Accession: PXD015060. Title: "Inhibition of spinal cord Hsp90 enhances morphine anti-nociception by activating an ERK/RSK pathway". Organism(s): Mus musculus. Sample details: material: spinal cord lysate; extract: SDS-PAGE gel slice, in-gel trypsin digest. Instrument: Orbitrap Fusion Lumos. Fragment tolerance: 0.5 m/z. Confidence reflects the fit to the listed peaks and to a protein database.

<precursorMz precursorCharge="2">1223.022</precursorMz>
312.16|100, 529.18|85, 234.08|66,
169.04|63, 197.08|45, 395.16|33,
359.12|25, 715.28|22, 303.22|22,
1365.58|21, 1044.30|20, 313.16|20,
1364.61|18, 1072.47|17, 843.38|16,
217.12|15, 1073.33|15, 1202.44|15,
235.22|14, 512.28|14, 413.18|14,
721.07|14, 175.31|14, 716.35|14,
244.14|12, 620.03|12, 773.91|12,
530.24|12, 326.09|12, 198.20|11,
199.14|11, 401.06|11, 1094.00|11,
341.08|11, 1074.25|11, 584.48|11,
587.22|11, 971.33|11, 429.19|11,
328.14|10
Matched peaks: none made
First choice: unidentified
Precursor neutral mass: 2444.029 Da